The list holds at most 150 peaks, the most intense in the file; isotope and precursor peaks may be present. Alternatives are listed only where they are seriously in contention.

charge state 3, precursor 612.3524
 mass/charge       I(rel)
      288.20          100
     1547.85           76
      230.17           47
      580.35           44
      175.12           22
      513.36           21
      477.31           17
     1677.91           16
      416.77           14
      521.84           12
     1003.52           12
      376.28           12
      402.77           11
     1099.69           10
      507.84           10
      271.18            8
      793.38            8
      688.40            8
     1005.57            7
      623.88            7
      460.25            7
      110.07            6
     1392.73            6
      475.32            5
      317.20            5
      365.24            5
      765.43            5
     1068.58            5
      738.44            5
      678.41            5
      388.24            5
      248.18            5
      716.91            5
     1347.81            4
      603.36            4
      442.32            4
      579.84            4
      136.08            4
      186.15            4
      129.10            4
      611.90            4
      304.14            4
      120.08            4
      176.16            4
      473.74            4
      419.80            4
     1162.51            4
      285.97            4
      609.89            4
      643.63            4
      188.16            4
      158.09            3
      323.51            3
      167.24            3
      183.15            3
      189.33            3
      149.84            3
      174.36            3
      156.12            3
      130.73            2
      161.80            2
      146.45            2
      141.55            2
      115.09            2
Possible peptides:
  [TMT6plex]-SASK[TMT6plex]PIGFEGDLR [confident]
Mods: a TMT 6/10/11-plex tag on the N-terminus and a TMT 6/10/11-plex tag on K4
Molecular formula: C76[13C]8H137N19[15N]2O24
Calculated mass: 1834.0354 Da
Error: -0.0 ppm
Explained intensity: 56%
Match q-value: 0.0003
From protein: Actin-related protein 8 (ACTR8, A0A8C0PKZ3)
Taxon: Canis lupus
Residues whose order the peaks leave open: S3-K4, P5-I6
Fragment matches:
y1: 175.12
y2: 288.20
y4: 460.25
y7: 793.38
y9: 1003.52
b1: 317.20
b2: 388.24
b4(2+): 416.77
b6(2+): 521.84
b7: 1099.69
b8(2+): 623.88
b9(2+): 688.40
b10(2+): 716.91
b11: 1547.85
y1-17: 158.09
y2-17: 271.18
b11-18(2+): 765.43
immonium F: 120.08
tag ion: 230.17

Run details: The sample was sourced from Canis lupus familiaris. The sample: strain: MDCK-II. The proteins had been digested by trypsin. Instrument = Orbitrap Fusion Lumos.